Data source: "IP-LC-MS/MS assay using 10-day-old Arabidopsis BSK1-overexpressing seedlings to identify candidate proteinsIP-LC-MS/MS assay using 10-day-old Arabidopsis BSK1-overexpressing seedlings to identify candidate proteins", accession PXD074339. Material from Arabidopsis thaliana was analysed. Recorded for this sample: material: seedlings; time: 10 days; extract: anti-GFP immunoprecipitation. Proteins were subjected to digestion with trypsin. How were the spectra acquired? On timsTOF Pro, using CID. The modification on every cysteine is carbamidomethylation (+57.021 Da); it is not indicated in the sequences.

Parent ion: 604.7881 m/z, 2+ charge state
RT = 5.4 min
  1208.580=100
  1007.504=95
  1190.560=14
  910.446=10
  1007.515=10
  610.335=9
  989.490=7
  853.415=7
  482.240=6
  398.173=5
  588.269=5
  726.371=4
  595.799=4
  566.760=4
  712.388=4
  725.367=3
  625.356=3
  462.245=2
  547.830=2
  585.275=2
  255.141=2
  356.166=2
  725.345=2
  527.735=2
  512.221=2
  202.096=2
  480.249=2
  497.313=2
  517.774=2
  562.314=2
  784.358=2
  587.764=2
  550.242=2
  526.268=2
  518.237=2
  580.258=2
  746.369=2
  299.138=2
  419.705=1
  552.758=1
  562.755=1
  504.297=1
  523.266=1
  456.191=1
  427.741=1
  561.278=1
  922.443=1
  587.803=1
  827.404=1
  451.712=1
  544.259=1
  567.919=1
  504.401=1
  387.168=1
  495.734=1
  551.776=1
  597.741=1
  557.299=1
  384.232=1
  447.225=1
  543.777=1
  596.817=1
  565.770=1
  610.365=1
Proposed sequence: SNPGQDKGYSR
How sure: 99%
Formula: C49H77N17O19; Precursor error: +2.9 ppm
Identified fragments: y4 = 482.24 | y5 = 610.34 | y6 = 725.37 | y7 = 853.42 | y8 = 910.45 | y9 = 1007.50 | y10^2+ = 561.28 | b3 = 299.14 | b4 = 356.17 | b8 = 784.36 | y9-18 = 989.49 | y9-17^2+ = 495.73 | y10-17^2+ = 552.76 | precursor = 1208.58 | int(PGQD) = 398.17 | int(PGQDK) = 526.27